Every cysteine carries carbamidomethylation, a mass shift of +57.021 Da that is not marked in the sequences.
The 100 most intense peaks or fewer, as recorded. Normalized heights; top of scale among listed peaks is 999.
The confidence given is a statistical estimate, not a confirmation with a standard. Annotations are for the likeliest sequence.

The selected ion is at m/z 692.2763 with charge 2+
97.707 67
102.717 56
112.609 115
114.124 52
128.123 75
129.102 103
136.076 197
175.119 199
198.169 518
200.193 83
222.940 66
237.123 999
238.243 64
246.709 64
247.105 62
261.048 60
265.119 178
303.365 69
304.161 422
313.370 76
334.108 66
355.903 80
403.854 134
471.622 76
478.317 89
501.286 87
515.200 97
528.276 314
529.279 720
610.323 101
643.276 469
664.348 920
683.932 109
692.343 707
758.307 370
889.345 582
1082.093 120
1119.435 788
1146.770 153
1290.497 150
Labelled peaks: 175.119 = y1 +R, 304.161 = y2 +E, 643.276 = y5 +SHD, 758.307 = y6 +D, 889.345 = y7 +M, 1119.435 = y9 +TE, 265.119 = b2 +TY, 247.105 = b2-H2O, 237.123 = a2, 334.108 = int(MDS), 136.076 = Imm-Y
Possible identities:
1. TYTEMDSHDER	0.99
Mods: none; Precursor mass error: -2.0 ppm; Share of listed intensity explained: 45%; Bond coverage: 6 of 10; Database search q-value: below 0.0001; From protein: Coatomer subunit delta (A0A5K4F7M2); Protein positions: 132-142; Protein's organism: Schistosoma mansoni

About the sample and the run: Sample: Schistosoma mansoni. Experimental condition: material: esophageal fragment of adult worm; time: adult, 45 days after mouse infection. Peptides were produced with trypsin as the protease. The experiment used Q Exactive HF as its mass spectrometer.